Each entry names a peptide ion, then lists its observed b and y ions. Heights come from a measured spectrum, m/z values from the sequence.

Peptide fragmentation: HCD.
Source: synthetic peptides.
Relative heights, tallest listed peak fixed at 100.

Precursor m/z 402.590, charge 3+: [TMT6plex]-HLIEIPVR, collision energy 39
175.119 [31](y1) 184.118 [6](b1²⁺) 186.124 [5](y3²⁺) 240.660 [4](b2²⁺) 274.187 [7](y2)
297.202 [1](b3²⁺) 361.724 [2](b4²⁺) 367.229 [100](b1) 371.240 [47](y3) 480.313 [54](b2)
484.324 [20](y4) 593.397 [12](b3) 613.367 [24](y5) 722.440 [8](b4) 726.451 [4](y6)

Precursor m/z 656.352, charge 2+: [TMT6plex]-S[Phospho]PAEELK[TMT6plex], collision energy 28
376.276 [15](y1) 397.169 [100](b1) 458.271 [1](y6²⁺) 489.360 [12](y2) 565.258 [5](b3)
618.402 [14](y3) 694.301 [7](b4) 747.445 [7](y4) 818.482 [2](y5) 823.344 [4](b5)
915.535 [63](y6) 936.428 [2](b6)

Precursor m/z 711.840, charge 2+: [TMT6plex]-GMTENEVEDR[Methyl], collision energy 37
189.135 [100](y1) 287.192 [17](b1) 304.162 [41](y2) 418.232 [13](b2) 433.204 [2](y3)
519.280 [8](b3) 532.273 [9](y4) 648.322 [12](b4) 661.315 [1](y5) 762.365 [9](b5)
775.358 [4](y6) 891.408 [15](b6) 904.401 [2](y7) 990.476 [4](b7) 1005.448 [3](y8)
1119.519 [4](b8) 1234.546 [2](b9)

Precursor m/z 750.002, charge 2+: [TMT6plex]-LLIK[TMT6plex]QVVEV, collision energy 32
247.129 [1](y2) 343.254 [33](b1) 456.338 [26](b2) 463.844 [14](b4²⁺) 527.873 [35](b5²⁺)
569.422 [11](b3) 577.407 [95](b6²⁺) 626.941 [100](b7²⁺) 691.463 [91](b8²⁺) 926.680 [2](b4)
930.582 [10](y6) 1043.666 [9](y7) 1054.739 [2](b5) 1153.807 [4](b6) 1156.750 [12](y8)

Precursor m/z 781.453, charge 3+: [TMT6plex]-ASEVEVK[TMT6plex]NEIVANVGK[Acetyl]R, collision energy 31
175.119 [55](y1) 301.207 [35](b1) 388.239 [14](b2) 501.314 [11](y4) 517.282 [32](b3)
601.363 [28](b7²⁺) 615.357 [13](y5) 616.350 [23](b4) 658.385 [23](b8²⁺) 686.394 [44](y6)
722.906 [100](b9²⁺) 745.393 [66](b5) 749.949 [63](y11²⁺) 779.448 [76](b10²⁺) 785.463 [49](y7)
799.483 [40](y12²⁺) 828.982 [58](b11²⁺) 864.501 [46](b12²⁺) 898.547 [41](y8) 913.539 [36](y14²⁺)
921.522 [40](b13²⁺) 971.057 [21](b14²⁺) 999.567 [16](b15²⁺) 1021.576 [23](y16²⁺) 1084.620 [52](b16²⁺)
1141.632 [27](y10)

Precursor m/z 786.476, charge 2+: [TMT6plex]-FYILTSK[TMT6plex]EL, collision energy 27
377.239 [66](b1) 540.302 [60](b2) 618.402 [13](y3) 653.386 [59](b3) 656.407 [68](b7²⁺)
705.434 [26](y4) 720.929 [100](b8²⁺) 766.470 [38](b4) 806.482 [77](y5) 867.518 [16](b5)
919.566 [53](y6) 954.550 [13](b6) 1032.650 [30](y7) 1195.714 [38](y8)

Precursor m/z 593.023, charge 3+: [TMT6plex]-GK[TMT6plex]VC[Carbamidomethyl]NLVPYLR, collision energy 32
175.119 [34](y1) 274.663 [2](y4²⁺) 288.203 [2](y2) 322.728 [5](b2²⁺) 372.263 [6](b3²⁺)
451.266 [3](y3) 452.278 [9](b4²⁺) 509.299 [27](b5²⁺) 548.319 [31](y4) 565.841 [58](b6²⁺)
615.376 [100](b7²⁺) 647.388 [11](y5) 663.902 [3](b8²⁺) 745.434 [17](b9²⁺) 745.939 [18](y10²⁺)
760.472 [5](y6) 801.976 [9](b10²⁺) 874.515 [6](y7) 1017.592 [1](b5) 1034.545 [7](y8)
1130.676 [2](b6) 1133.614 [4](y9) 1229.744 [4](b7)